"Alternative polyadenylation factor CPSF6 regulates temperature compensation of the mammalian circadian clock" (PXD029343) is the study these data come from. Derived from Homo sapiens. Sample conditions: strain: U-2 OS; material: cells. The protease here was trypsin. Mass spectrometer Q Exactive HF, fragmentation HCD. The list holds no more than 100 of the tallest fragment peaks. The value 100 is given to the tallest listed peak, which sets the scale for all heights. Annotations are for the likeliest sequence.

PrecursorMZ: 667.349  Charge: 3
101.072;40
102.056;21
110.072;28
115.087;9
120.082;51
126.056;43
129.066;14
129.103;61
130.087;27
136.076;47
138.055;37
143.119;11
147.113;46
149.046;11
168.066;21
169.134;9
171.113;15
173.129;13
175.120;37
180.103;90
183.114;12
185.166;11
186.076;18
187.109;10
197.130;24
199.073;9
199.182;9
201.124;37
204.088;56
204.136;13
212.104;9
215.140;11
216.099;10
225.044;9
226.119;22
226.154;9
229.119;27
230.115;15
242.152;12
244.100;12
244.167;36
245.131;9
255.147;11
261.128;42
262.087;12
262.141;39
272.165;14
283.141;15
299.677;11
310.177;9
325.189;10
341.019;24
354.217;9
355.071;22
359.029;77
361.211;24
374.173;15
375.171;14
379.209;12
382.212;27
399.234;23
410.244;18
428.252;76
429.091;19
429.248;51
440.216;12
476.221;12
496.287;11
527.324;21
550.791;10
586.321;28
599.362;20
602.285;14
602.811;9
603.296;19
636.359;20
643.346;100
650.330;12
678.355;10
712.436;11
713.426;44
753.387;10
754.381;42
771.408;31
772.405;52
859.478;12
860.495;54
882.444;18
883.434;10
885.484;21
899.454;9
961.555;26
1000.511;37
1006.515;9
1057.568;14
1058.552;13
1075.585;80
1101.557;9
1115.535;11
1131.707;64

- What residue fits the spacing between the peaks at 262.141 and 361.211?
  For a gap of 99.070, the match is valine (V), with residue mass 99.068.

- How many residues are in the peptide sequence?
  Length: 18 residues.

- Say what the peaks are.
    101.072 immonium Q
  102.056 immonium E
  120.082 immonium F
  129.103 y1-H2O
  130.087 y1-NH3
  147.113 y1
  262.141 y2
  283.141 int(QGP)
  325.189 int(PQV)
  361.211 y3
  374.173 int(PFE)
  382.212 b4-NH3
  399.234 b4
  440.216 int(PQVD)
  496.287 b5
  586.321 y5
  602.285 int(PFELD)
  643.346 b6
  753.387 y7-H2O
  754.381 b7-H2O
  771.408 y7
  772.405 b7
  882.444 y8-NH3
  885.484 b8
  899.454 y8
  1000.511 b9
  1101.557 b10
  1115.535 y10

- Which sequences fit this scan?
  KVGNPFELDTQQGPQVDK (prob. 99%)

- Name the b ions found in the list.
  b4, b5, b6, b7, b8, b9 and b10.

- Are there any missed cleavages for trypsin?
  1 (after K1).

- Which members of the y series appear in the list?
  y1, y2, y3, y5, y7, y8 and y10.